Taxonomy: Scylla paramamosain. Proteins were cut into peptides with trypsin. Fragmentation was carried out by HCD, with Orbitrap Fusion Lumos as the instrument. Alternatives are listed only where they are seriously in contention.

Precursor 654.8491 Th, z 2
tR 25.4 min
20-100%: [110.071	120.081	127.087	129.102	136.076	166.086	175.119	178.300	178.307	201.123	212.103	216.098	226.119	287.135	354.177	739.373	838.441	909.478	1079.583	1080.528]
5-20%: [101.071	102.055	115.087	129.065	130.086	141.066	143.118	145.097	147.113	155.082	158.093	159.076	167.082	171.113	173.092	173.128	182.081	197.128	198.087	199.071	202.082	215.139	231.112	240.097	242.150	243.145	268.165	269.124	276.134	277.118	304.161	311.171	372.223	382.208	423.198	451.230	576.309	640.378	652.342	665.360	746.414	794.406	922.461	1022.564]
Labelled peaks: 101.071 Q immonium, 136.076 Y immonium, 141.066 b2-H2O, 159.076 b2, 182.081 y1, 198.087 internal-SAG-H2O, 212.103 b3-H2O, 216.098 internal-SAG, 242.150 internal-AGI, 269.124 b4-H2O, 287.135 b4, 382.208 b5-H2O, 652.342 y5, 739.373 y6, 838.441 y7, 909.478 y8, 1022.564 y9, 1079.583 y10
Ranked matches:
#1 ASAGIAVSSQVRY (confidence 0.99)
Modifications: none; Chemical formula: C56H93N17O19; Precursor error: +0.2 ppm; Intensity explained: 37%; Bonds covered: 8 of 12; From protein: Cytochrome b-c1 complex subunit Rieske, mitochondrial (O3P69_016937, A0AAW0TUF3); Position in protein: 65-77; Species: Scylla paramamosain; Peptide ends: one end was not made by the enzyme; Residues the ladder does not order: A1-S2, S9-R12